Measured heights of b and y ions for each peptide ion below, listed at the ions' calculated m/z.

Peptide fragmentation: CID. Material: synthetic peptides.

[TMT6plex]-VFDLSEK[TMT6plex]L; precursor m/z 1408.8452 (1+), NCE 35
Masse 1277.7506, Int. 999 <b7>
Masse 818.5185, Int. 639 <y5>
Masse 591.3340, Int. 350 <b3>
Masse 1080.6139, Int. 340 <y7>
Masse 920.4927, Int. 200 <b6>
Masse 705.4344, Int. 190 <y4>
Masse 489.3598, Int. 150 <y2>
Masse 933.5454, Int. 140 <y6>
Masse 704.4180, Int. 120 <b4>
Masse 791.4501, Int. 100 <b5>
Masse 618.4024, Int. 60 <y3>
Masse 476.3070, Int. 30 <b2>

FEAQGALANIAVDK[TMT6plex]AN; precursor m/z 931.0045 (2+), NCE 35
Masse 864.9777, Int. 999 <b15^2+>
Masse 829.4592, Int. 521 <b14^2+>
Masse 846.4882, Int. 500 <y6>
Masse 902.4366, Int. 500 <b9>
Masse 1073.6152, Int. 402 <y8>
Masse 1144.6523, Int. 337 <y9>
Masse 629.3718, Int. 326 <y10^2+>
Masse 1015.5208, Int. 239 <b10>
Masse 676.3827, Int. 217 <y4>
Masse 857.4703, Int. 217 <y15^2+>
Masse 1257.7365, Int. 195 <y10>
Masse 775.4511, Int. 185 <y5>
Masse 757.4304, Int. 163 <y13^2+>
Masse 792.9490, Int. 163 <y14^2+>
Masse 959.5723, Int. 141 <y7>
Masse 717.3566, Int. 130 <b7>
Masse 788.3937, Int. 130 <b8>
Masse 561.3558, Int. 87 <y3>
Masse 1086.5579, Int. 87 <b11>
Masse 1185.6262, Int. 87 <b12>
Masse 572.8298, Int. 65 <y9^2+>
Masse 1385.7950, Int. 65 <y12>
Masse 604.2725, Int. 54 <b6>
Masse 693.4011, Int. 54 <y12^2+>
Masse 476.2140, Int. 43 <b4>
Masse 1300.6532, Int. 43 <b13>
Masse 1328.7736, Int. 43 <y11>
Masse 348.1554, Int. 33 <b3>
Masse 533.2354, Int. 22 <b5>
Masse 537.3113, Int. 22 <y8^2+>
Masse 277.1183, Int. 11 <b2>

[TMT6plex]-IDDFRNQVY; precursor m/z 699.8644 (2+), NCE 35
Masse 826.4206, Int. 999 <y6>
Masse 573.3082, Int. 939 <b3>
Masse 559.7932, Int. 210 <b7^2+>
Masse 458.2812, Int. 190 <b2>
Masse 609.3275, Int. 190 <b8^2+>
Masse 941.4476, Int. 150 <y7>
Masse 1056.4745, Int. 60 <y8>
Masse 495.7639, Int. 50 <b6^2+>
Masse 343.2543, Int. 40 <b1>
Masse 720.3766, Int. 40 <b4>
Masse 438.7425, Int. 20 <b5^2+>
Masse 876.4777, Int. 20 <b5>
Masse 528.7409, Int. 10 <y8^2+>
Masse 679.3522, Int. 10 <y5>

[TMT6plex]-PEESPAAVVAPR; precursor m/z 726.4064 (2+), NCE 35
Masse 867.5047, Int. 999 <y9>
Masse 585.3082, Int. 699 <b3>
Masse 456.2656, Int. 689 <b2>
Masse 996.5472, Int. 649 <y10>
Masse 780.4727, Int. 569 <y8>
Masse 911.4672, Int. 529 <b7>
Masse 1010.5356, Int. 519 <b8>
Masse 1180.6411, Int. 480 <b10>
Masse 672.3402, Int. 470 <b4>
Masse 1109.6040, Int. 400 <b9>
Masse 1277.6938, Int. 210 <b11>
Masse 840.4301, Int. 170 <b6>
Masse 442.2773, Int. 110 <y4>
Masse 541.3456, Int. 110 <y5>
Masse 1125.5898, Int. 110 <y11>
Masse 612.3828, Int. 80 <y6>
Masse 272.1717, Int. 70 <y2>
Masse 343.2088, Int. 70 <y3>
Masse 683.4199, Int. 40 <y7>
Masse 327.2230, Int. 30 <b1>
Masse 769.3929, Int. 10 <b5>

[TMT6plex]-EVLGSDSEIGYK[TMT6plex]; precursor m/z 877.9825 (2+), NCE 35
Masse 830.4457, Int. 999 <b6>
Masse 925.5192, Int. 999 <y6>
Masse 1184.5996, Int. 739 <y9>
Masse 596.3605, Int. 639 <y3>
Masse 1046.5204, Int. 500 <b8>
Masse 359.2128, Int. 440 <b1>
Masse 1297.6837, Int. 440 <y10>
Masse 458.2812, Int. 410 <b2>
Masse 709.4446, Int. 410 <y4>
Masse 571.3653, Int. 370 <b3>
Masse 1159.6044, Int. 280 <b9>
Masse 1396.7521, Int. 260 <y11>
Masse 376.2757, Int. 240 <y1>
Masse 1040.5461, Int. 220 <y7>
Masse 539.3391, Int. 170 <y2>
Masse 1127.5781, Int. 170 <y8>
Masse 1379.6892, Int. 150 <b11>
Masse 628.3867, Int. 140 <b4>
Masse 715.4188, Int. 120 <b5>
Masse 917.4777, Int. 120 <b7>
Masse 1216.6259, Int. 120 <b10>
Masse 838.4872, Int. 110 <y5>

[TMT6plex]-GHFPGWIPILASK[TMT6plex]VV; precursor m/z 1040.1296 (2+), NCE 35
Masse 1508.9402, Int. 999 <y12>
Masse 1055.7026, Int. 791 <y8>
Masse 571.3190, Int. 645 <b3>
Masse 981.5901, Int. 603 <b14^2+>
Masse 911.4725, Int. 520 <b6>
Masse 1024.5566, Int. 375 <b7>
Masse 932.0559, Int. 333 <b13^2+>
Masse 424.2506, Int. 250 <b2>
Masse 1168.7866, Int. 166 <y9>
Masse 845.5658, Int. 146 <y6>
Masse 661.4446, Int. 125 <y4>
Masse 732.4817, Int. 125 <y5>
Masse 725.3932, Int. 104 <b5>
Masse 1656.0087, Int. 104 <y13>
Masse 584.8970, Int. 83 <y9^2+>
Masse 528.3549, Int. 62 <y8^2+>
Masse 1234.6935, Int. 62 <b9>
Masse 1347.7775, Int. 62 <b10>
Masse 1354.8660, Int. 62 <y10>
Masse 1411.8875, Int. 62 <y11>
Masse 574.4125, Int. 42 <y3>
Masse 668.3718, Int. 42 <b4>
Masse 677.9366, Int. 42 <y10^2+>
Masse 709.9109, Int. 42 <b11^2+>
Masse 753.4269, Int. 42 <b12^2+>
Masse 828.5079, Int. 42 <y13^2+>
Masse 897.0374, Int. 42 <y14^2+>
Masse 958.6498, Int. 42 <y7>
Masse 1418.8146, Int. 42 <b11>
Masse 561.3083, Int. 21 <b8^2+>
Masse 674.3924, Int. 21 <b10^2+>
Masse 706.4474, Int. 21 <y11^2+>
Masse 754.9738, Int. 21 <y12^2+>
Masse 1505.8467, Int. 21 <b12>